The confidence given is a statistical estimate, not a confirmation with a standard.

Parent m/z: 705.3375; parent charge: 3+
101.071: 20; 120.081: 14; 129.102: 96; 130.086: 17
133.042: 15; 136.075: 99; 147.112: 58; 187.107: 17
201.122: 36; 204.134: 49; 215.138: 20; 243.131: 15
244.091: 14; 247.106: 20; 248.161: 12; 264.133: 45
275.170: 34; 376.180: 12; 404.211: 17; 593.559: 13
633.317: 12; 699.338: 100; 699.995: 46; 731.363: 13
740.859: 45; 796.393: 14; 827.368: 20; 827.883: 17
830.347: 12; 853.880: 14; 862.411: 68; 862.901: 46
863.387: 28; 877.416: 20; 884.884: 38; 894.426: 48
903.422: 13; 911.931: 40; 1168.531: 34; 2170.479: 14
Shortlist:
- QYVDQTDLEKYNNVEAGK, confident, 99%
Mods: none | Elemental formula: C91H140N24O34 | Precursor mass error: -2.7 ppm | Cleavages seen: 9 of 17 | Source protein: Hydroxymethylglutaryl-CoA synthase, mitochondrial (HMGCS2, P54868) | Species: Homo sapiens
Ion assignments:
101.071: 20 a1; 120.081: 14 unknown; 129.102: 96 y1-H2O; 130.086: 17 y1-NH3
133.042: 15 unknown; 136.075: 99 Y immonium; 147.112: 58 y1; 187.107: 17 y2-NH3
201.122: 36 unknown; 204.134: 49 y2; 215.138: 20 internal LE-CO; 243.131: 15 internal LE
244.091: 14 internal DQ; 247.106: 20 unknown; 248.161: 12 unknown; 264.133: 45 a2
275.170: 34 y3; 376.180: 12 unknown; 404.211: 17 y4; 593.559: 13 unknown
633.317: 12 unknown; 699.338: 100 parent-H2O(3+); 699.995: 46 unknown; 731.363: 13 y7
740.859: 45 y13(2+); 796.393: 14 unknown; 827.368: 20 unknown; 827.883: 17 unknown
830.347: 12 unknown; 853.880: 14 y15-NH3(2+); 862.411: 68 y15(2+); 862.901: 46 unknown
863.387: 28 unknown; 877.416: 20 unknown; 884.884: 38 unknown; 894.426: 48 y8
903.422: 13 y16-NH3(2+); 911.931: 40 y16(2+); 1168.531: 34 unknown; 2170.479: 14 unknown

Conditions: Organism: Homo sapiens. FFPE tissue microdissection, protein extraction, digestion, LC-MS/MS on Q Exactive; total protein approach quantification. Fragmentation mode: HCD.